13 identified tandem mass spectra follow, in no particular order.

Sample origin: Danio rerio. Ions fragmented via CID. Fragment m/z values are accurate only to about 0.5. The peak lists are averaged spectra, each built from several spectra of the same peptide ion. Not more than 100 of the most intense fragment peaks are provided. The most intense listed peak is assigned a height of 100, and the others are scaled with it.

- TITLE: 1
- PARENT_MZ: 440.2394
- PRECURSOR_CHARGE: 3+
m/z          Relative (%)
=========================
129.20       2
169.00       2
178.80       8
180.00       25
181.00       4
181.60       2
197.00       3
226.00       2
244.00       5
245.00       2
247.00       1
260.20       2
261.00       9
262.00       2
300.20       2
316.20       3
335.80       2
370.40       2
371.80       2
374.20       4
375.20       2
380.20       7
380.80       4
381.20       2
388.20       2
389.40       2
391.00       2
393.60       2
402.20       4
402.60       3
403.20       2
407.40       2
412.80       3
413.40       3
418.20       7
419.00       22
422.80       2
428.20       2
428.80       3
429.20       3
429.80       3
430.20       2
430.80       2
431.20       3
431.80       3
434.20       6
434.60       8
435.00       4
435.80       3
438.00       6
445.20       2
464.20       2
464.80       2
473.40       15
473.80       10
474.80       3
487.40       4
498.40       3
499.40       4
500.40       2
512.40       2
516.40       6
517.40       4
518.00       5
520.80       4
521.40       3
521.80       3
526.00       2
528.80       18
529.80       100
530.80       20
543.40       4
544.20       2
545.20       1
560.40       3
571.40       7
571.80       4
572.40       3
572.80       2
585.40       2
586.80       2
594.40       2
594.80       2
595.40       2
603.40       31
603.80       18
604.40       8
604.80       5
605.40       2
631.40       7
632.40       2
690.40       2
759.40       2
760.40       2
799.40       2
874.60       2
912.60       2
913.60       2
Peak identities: 516.40 (y4), 631.40 (y5), 759.40 (y6), 473.40 (y8^2), 529.80 (y9^2), 603.40 (y10^2), 261.00 (b2), 374.20 (b3), 560.40 (b5), 632.40 (y5 iso1)
Interpretation: IM[+15.9949]LADKDQQLK [99%]
Calculated monoisotopic mass: 1317.6962 Da; Intensity explained: 33%

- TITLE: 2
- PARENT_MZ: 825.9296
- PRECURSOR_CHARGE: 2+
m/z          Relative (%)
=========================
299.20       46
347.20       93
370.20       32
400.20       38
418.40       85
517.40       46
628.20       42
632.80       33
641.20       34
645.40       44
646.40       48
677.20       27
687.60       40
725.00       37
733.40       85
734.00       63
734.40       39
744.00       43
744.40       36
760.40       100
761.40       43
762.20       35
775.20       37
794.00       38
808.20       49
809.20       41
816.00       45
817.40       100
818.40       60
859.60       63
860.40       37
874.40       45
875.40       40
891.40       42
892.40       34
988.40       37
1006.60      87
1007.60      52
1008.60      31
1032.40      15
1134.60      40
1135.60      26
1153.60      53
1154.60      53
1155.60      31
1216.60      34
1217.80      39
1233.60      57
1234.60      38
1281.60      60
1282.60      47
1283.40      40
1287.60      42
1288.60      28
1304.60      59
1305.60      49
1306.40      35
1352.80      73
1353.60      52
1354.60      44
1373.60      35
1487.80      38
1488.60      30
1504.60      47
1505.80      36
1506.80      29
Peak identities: 347.20 (y3), 418.40 (y4), 517.40 (y5), 646.40 (y6), 760.40 (y7), 859.60 (y8), 1006.60 (y9), 1153.60 (y10), 1281.60 (y11), 1352.80 (y12), 677.20 (y12^2), 733.40 (y13^2), 299.20 (b3), 370.20 (b4), 645.40 (b6), 891.40 (b8), 1134.60 (b10), 1233.60 (b11), 1304.60 (b12), 761.40 (y7 iso1), 860.40 (y8 iso1), 1007.60 (y9 iso1), 1234.60 (b11 iso1), 1282.60 (y11 iso1), 1305.60 (b12 iso1)
Interpretation: NALAQM[+15.9949]FVNEVASIK [99%]
Calculated monoisotopic mass: 1649.8447 Da; Intensity explained: 46%

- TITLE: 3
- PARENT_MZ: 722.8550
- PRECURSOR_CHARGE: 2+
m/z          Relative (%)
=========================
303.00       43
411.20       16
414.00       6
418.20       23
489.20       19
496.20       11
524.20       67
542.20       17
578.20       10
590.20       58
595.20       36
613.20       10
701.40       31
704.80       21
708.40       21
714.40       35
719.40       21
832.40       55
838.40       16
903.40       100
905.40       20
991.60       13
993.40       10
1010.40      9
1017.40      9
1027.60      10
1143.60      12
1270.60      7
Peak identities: 303.00 (y2), 418.20 (y3), 489.20 (y4), 590.20 (y5), 719.40 (y6), 832.40 (y7), 903.40 (y8), 542.20 (b5), 613.20 (b6), 1027.60 (b10), 1270.60 (b12), 411.20 (b4-H2O), 524.20 (b5-H2O), 595.20 (b6-H2O), 708.40 (b7-H2O), 838.40 (b8-NH3), 1010.40 (b10-NH3)
Interpretation: ENANIALETADQR [99%]
Calculated monoisotopic mass: 1443.6954 Da; Intensity explained: 75%

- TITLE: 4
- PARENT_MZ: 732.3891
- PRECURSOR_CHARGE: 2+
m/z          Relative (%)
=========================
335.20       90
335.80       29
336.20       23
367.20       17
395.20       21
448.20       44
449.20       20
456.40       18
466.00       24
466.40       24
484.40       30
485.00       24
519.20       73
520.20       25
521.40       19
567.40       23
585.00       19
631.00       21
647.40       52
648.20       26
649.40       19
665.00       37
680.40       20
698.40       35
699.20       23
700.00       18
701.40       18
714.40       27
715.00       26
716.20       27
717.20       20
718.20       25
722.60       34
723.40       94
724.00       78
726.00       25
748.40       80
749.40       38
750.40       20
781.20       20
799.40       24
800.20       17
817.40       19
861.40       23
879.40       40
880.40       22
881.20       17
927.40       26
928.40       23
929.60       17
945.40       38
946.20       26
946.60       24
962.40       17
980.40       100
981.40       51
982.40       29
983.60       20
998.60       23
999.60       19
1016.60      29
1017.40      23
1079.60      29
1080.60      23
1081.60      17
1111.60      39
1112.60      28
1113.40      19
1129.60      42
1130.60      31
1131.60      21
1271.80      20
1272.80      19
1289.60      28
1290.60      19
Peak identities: 335.20 (y2), 448.20 (y3), 519.20 (y4), 647.40 (y5), 748.40 (y6), 879.40 (y7), 980.40 (y8), 1079.60 (y9), 484.40 (b5), 716.20 (b7), 817.40 (b8), 945.40 (b9), 1016.60 (b10), 1129.60 (b11), 1289.60 (b12), 861.40 (y7-H2O), 962.40 (y8-H2O), 367.20 (b4-H2O), 466.40 (b5-H2O), 567.40 (b6-H2O), 698.40 (b7-H2O), 799.40 (b8-H2O), 927.40 (b9-H2O), 998.60 (b10-H2O), 1111.60 (b11-H2O), 456.40 (a5), 723.40 (parent-H2O^2), 520.20 (y4 iso1), 749.40 (y6 iso1), 880.40 (y7 iso1), 981.40 (y8 iso1), 1017.40 (b10 iso1), 1080.60 (y9 iso1), 1130.60 (b11 iso1), 1290.60 (b12 iso1)
Interpretation: LASLVTMTQALC[+57.0215]R [99%]
Calculated monoisotopic mass: 1462.7636 Da; Intensity explained: 58%

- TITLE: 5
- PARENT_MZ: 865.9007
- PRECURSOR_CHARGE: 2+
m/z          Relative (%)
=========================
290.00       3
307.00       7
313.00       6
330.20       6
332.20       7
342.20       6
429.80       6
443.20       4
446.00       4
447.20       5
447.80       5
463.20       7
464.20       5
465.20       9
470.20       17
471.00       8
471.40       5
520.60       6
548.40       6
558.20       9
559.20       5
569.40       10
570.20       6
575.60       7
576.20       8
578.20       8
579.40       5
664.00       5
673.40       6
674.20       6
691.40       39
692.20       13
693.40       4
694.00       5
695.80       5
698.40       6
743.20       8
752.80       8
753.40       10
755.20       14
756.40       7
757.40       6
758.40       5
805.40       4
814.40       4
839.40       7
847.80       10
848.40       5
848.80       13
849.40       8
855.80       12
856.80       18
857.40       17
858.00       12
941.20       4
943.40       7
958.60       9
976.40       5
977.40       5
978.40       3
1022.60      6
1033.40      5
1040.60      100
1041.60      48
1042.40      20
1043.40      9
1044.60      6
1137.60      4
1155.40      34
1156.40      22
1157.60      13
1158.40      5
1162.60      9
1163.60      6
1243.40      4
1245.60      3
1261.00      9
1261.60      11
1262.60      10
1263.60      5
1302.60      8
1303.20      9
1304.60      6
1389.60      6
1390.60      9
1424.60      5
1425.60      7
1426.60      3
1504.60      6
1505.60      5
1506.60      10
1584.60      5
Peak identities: 307.00 (y2), 470.20 (y3), 569.40 (y4), 698.40 (y5), 755.20 (y6), 943.40 (y8), 1040.60 (y9), 1155.40 (y10), 578.20 (y10^2), 1302.60 (y11), 1389.60 (y12), 1504.60 (y13), 342.20 (b3), 576.20 (b5), 691.40 (b6), 976.40 (b9), 1033.40 (b10), 1162.60 (b11), 1261.60 (b12), 1424.60 (b13), 1584.60 (b14), 839.40 (y7-NH3), 1022.60 (y9-H2O), 1137.60 (y10-H2O), 558.20 (b5-H2O), 673.40 (b6-H2O), 958.60 (b9-H2O), 548.40 (a5), 856.80 (parent-H2O^2), 1041.60 (y9 iso1), 1156.40 (y10 iso1), 1163.60 (b11 iso1), 1262.60 (b12 iso1), 1505.60 (y13 iso1)
Interpretation: LIDSFDPSTGEVYC[+57.0215]K [99%]
Calculated monoisotopic mass: 1729.7869 Da; Intensity explained: 54%

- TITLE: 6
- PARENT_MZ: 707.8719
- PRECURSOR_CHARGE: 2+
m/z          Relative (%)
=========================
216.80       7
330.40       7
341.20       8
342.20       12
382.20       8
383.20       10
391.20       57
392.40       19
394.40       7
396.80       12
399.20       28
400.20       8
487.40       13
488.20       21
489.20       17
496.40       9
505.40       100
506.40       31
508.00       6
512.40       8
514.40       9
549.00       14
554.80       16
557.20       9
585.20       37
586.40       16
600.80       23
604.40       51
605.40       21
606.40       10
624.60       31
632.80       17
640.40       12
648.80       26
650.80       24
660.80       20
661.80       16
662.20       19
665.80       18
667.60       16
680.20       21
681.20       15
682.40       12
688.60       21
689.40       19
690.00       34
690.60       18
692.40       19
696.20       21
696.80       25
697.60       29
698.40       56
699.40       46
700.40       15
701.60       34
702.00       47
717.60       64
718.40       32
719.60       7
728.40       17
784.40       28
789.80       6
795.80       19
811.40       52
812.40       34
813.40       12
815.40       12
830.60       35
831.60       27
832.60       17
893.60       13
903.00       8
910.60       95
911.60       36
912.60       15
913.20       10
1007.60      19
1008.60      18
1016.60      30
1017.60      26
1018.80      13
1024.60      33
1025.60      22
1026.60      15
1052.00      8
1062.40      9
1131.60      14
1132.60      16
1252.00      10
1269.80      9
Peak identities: 391.20 (y3), 505.40 (y4), 604.40 (y5), 717.60 (y6), 830.60 (y7), 1016.60 (y8), 1131.60 (y9), 399.20 (b4), 585.20 (b5), 698.40 (b6), 811.40 (b7), 910.60 (b8), 1024.60 (b9), 487.40 (y4-H2O), 1007.60 (b9-NH3), 392.40 (y3 iso1), 400.20 (b4 iso1), 506.40 (y4 iso1), 605.40 (y5 iso1), 718.40 (y6 iso1), 812.40 (b7 iso1), 911.60 (b8 iso1), 1025.60 (b9 iso1)
Interpretation: DPADWLIVNPFK [99%]
Calculated monoisotopic mass: 1413.7293 Da; Intensity explained: 44%

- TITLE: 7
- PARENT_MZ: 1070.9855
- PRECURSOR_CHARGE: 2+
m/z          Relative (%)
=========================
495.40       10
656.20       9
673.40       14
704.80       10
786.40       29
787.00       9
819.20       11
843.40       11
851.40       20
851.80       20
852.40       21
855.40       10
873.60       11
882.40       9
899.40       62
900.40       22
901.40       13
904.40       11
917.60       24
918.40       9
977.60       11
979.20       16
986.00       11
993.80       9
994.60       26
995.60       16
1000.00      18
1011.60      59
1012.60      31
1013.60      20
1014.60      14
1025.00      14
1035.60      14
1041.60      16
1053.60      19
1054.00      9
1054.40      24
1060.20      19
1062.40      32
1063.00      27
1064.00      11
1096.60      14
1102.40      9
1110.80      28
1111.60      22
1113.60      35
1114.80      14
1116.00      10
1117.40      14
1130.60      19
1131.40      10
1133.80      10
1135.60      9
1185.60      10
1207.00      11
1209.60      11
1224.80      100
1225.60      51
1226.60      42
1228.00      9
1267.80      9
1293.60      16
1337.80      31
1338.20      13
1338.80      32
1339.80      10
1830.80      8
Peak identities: 851.80 (y7), 1011.60 (y8), 1110.80 (y9), 1224.80 (y10), 1337.80 (y11), 917.60 (b8), 1130.60 (b10), 994.60 (y8-NH3), 673.40 (b6-H2O), 786.40 (b7-H2O), 899.40 (b8-H2O), 1113.60 (b10-NH3), 1062.40 (parent-H2O^2), 918.40 (b8 iso1), 995.60 (y8-NH3 iso1), 1012.60 (y8 iso1), 1131.40 (b10 iso1)
Interpretation: GTC[+57.0215]DQELINVC[+57.0215]NENSLFK [90%]
Calculated monoisotopic mass: 2139.9565 Da; Intensity explained: 42%

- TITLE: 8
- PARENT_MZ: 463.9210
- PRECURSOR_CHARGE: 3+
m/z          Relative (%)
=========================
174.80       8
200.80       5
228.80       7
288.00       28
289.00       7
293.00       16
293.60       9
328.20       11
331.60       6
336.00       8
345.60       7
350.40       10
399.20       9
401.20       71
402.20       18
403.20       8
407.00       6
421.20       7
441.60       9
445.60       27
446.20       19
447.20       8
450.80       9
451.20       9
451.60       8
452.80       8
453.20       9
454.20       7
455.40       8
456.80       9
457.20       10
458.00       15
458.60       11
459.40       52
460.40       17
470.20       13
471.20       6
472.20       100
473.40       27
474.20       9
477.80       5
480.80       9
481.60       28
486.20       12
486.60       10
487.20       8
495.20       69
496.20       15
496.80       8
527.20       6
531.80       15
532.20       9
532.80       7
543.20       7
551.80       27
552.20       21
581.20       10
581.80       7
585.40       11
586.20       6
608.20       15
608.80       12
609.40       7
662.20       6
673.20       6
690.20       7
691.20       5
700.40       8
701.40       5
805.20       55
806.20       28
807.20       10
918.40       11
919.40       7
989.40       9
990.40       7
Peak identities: 288.00 (y2), 401.20 (y3), 472.20 (y4), 585.40 (y5), 700.40 (y6), 531.80 (y10^2), 581.20 (y11^2), 328.20 (b3), 399.20 (b4), 470.20 (b5), 527.20 (b6), 690.20 (b7), 345.60 (b7^2), 805.20 (b8), 918.40 (b9), 459.40 (b9^2), 989.40 (b10), 495.20 (b10^2), 551.80 (b11^2), 608.20 (b12^2), 453.20 (b5-NH3), 450.80 (b9-H2O^2), 486.20 (b10-H2O^2), 458.00 (parent-H2O^3), 402.20 (y3 iso1), 473.40 (y4 iso1), 806.20 (b8 iso1), 919.40 (b9 iso1), 990.40 (b10 iso1)
Interpretation: NNVAAGYDIALLR [99%]
Calculated monoisotopic mass: 1388.7412 Da; Intensity explained: 59%

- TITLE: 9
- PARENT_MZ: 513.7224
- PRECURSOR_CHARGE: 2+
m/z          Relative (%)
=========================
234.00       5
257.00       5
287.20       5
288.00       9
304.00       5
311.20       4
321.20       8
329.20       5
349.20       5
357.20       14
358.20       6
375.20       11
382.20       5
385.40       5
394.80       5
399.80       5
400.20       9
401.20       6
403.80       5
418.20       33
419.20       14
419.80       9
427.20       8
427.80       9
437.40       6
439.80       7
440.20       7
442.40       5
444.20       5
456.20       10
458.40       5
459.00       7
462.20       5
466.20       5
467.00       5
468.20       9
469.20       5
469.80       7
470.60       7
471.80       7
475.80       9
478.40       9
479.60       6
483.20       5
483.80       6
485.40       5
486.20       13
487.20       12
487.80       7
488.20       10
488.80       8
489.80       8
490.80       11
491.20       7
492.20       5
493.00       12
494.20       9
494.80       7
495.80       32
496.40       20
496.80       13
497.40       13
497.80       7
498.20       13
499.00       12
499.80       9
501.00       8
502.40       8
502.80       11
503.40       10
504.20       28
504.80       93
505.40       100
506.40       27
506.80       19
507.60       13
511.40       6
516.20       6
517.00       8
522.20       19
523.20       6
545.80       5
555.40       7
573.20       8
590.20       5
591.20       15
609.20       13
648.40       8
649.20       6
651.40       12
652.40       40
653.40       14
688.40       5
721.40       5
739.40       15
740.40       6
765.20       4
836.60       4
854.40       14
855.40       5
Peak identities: 321.20 (y3), 418.20 (y4), 652.40 (y6), 739.40 (y7), 854.40 (y8), 427.80 (y8^2), 288.00 (b3), 375.20 (b4), 522.20 (b5), 609.20 (b6), 400.20 (y4-H2O), 721.40 (y7-H2O), 357.20 (b4-H2O), 504.20 (b5-H2O), 591.20 (b6-H2O), 504.80 (parent-H2O^2), 523.20 (b5 iso1), 653.40 (y6 iso1), 740.40 (y7 iso1), 855.40 (y8 iso1)
Interpretation: GDDSFSPSSK [99%]
Calculated monoisotopic mass: 1025.4302 Da; Intensity explained: 33%

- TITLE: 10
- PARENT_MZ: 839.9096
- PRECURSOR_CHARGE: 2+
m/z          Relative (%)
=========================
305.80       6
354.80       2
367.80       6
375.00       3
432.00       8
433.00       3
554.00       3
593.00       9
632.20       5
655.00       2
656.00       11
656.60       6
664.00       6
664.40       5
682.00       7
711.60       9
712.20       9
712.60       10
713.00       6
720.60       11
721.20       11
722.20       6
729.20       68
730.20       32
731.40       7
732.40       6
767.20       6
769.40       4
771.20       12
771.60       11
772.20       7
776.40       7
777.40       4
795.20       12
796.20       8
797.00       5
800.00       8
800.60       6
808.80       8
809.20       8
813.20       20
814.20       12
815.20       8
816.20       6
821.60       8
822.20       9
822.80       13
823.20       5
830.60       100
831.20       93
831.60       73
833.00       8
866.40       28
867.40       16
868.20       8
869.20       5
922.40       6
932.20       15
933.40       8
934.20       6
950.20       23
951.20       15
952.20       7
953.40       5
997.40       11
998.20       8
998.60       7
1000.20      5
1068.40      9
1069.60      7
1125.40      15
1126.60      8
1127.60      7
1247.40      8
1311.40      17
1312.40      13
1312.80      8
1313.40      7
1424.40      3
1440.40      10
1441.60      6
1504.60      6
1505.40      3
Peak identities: 375.00 (y3), 432.00 (y4), 632.20 (y6), 729.20 (y7), 866.40 (y8), 997.40 (y9), 1068.40 (y10), 1125.40 (y11), 1311.40 (y12), 1440.40 (y13), 720.60 (y13^2), 771.20 (y14^2), 367.80 (b3), 554.00 (b4), 682.00 (b6), 813.20 (b7), 950.20 (b8), 1247.40 (b11), 1504.60 (b14), 593.00 (b5-H2O), 664.00 (b6-H2O), 795.20 (b7-H2O), 932.20 (b8-H2O), 830.60 (parent-H2O^2), 433.00 (y4 iso1), 730.20 (y7 iso1), 814.20 (b7 iso1), 867.40 (y8 iso1), 951.20 (b8 iso1), 1069.60 (y10 iso1), 1126.60 (y11 iso1), 1312.40 (y12 iso1), 1441.60 (y13 iso1), 1505.40 (b14 iso1)
Interpretation: HTEWGAMHPTVGSIR [99%]
Calculated monoisotopic mass: 1677.8046 Da; Intensity explained: 52%

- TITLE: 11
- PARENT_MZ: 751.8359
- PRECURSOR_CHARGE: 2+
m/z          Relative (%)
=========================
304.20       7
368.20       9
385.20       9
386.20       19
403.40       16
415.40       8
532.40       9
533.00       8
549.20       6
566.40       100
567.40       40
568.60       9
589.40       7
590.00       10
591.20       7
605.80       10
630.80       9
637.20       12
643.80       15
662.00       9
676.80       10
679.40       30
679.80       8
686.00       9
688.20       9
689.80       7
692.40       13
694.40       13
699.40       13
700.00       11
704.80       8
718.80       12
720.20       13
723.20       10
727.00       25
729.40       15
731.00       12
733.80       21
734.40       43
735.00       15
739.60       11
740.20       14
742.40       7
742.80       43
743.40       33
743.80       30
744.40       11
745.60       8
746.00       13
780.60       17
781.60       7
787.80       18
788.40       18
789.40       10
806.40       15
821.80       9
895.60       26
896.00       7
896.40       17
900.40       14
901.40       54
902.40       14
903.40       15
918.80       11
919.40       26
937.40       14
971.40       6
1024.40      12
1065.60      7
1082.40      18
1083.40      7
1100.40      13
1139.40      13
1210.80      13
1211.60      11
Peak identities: 403.40 (y3), 566.40 (y4), 679.40 (y5), 780.60 (y6), 895.60 (y7), 1210.80 (y10), 806.40 (b7-H2O), 919.40 (b8-H2O), 742.80 (parent-H2O^2), 567.40 (y4 iso1), 781.60 (y6 iso1)
Interpretation: EYADEDTIYQQK [99%]
Calculated monoisotopic mass: 1501.6573 Da; Intensity explained: 28%

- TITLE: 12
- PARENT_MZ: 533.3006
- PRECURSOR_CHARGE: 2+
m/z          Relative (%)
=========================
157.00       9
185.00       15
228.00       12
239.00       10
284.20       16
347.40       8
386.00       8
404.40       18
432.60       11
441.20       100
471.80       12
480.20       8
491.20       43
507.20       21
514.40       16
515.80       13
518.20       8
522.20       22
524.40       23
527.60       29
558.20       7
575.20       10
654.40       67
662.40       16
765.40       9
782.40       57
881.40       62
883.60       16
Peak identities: 347.40 (y3), 404.40 (y4), 491.20 (y5), 654.40 (y6), 782.40 (y7), 881.40 (y8), 441.20 (y8^2), 185.00 (b2), 284.20 (b3), 575.20 (b5), 662.40 (b6), 765.40 (y7-NH3), 558.20 (b5-NH3), 157.00 (a2), 524.40 (parent-H2O^2)
Interpretation: AIVQYSGSLK [99%]
Calculated monoisotopic mass: 1064.5866 Da; Intensity explained: 71%

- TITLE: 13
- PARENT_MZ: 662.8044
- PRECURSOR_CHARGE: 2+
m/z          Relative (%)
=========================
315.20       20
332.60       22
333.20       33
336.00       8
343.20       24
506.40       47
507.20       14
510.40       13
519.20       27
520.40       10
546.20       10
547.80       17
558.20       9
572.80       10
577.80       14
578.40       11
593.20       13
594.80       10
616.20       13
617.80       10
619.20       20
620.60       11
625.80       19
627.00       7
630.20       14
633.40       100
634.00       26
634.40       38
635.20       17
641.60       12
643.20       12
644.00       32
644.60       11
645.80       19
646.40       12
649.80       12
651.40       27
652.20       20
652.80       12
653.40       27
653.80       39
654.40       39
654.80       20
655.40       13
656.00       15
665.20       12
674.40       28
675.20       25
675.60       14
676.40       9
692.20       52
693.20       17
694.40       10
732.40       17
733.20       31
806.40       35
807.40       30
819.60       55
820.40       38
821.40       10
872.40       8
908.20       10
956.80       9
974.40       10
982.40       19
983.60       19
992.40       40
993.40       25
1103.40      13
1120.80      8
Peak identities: 333.20 (y3), 519.20 (y5), 633.40 (y6), 732.40 (y7), 819.60 (y8), 982.40 (y9), 343.20 (b3), 506.40 (b4), 593.20 (b5), 692.20 (b6), 806.40 (b7), 992.40 (b9), 674.40 (b6-H2O), 974.40 (b9-H2O), 315.20 (a3 or y3-H2O), 653.80 (parent-H2O^2), 507.20 (b4 iso1), 693.20 (b6 iso1), 993.40 (b9 iso1)
Interpretation: NDLYSVNSVQEG [99%]
Calculated monoisotopic mass: 1323.5943 Da; Intensity explained: 42%